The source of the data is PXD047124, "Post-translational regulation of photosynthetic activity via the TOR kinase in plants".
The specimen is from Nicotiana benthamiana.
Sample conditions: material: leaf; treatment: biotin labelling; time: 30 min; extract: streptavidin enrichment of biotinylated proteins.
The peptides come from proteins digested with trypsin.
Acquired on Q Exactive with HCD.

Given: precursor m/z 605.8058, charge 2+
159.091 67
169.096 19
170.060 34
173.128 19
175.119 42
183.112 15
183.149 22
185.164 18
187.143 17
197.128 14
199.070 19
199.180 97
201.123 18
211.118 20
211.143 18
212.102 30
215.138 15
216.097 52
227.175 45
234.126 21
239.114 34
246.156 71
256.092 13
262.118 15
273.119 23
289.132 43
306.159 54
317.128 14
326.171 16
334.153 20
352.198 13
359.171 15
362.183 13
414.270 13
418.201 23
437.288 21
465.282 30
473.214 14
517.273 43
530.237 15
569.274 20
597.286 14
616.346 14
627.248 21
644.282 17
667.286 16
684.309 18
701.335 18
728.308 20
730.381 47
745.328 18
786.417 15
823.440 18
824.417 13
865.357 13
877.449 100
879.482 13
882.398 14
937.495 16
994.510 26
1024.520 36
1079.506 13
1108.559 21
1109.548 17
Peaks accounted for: {"175.119": "y1", "246.156": "y2", "418.201": "y4", "517.273": "y5", "616.346": "y6", "730.381": "y7", "877.449": "y8", "1024.520": "y9", "334.153": "b2", "306.159": "a2", "597.286": "prec-NH3++", "159.091": "immonium W"}
Best hit: WFFNVVGDAR
P(correct): 99%
Calculated monoisotopic mass: 1209.5931 Da
Share of listed intensity explained: 32%
Bonds covered: 8 of 9
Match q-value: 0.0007
Neutral mass: 1209.597 Da